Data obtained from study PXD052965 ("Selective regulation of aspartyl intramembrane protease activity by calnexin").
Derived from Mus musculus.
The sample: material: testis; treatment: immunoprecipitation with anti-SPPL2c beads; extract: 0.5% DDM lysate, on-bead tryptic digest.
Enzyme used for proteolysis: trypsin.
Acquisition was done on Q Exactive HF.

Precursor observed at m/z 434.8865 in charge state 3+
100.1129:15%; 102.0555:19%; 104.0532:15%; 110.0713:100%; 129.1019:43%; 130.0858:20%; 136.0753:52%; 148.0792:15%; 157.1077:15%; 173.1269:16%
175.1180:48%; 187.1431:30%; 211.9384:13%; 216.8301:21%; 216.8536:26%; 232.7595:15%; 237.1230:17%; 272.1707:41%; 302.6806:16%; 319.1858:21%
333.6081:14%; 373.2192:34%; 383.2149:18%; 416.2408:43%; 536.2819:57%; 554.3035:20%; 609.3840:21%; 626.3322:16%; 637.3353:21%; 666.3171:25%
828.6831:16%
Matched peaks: y1 (175.1180), y2 (272.1707), y3 (373.2192), y4 (536.2819), y5 (637.3353), b6 (666.3171), y1-H2O (157.1077), a2 (187.1431), E immonium (102.0555), H immonium (110.0713), Y immonium (136.0753)
Call: TLHGQETYTPR (99%)
Mods: none; Theoretical neutral mass: 1301.6364 Da; Explained intensity: 53%; Cleavages seen: 5 of 10; Species: Mus musculus; Residues the ladder does not order: T1-E6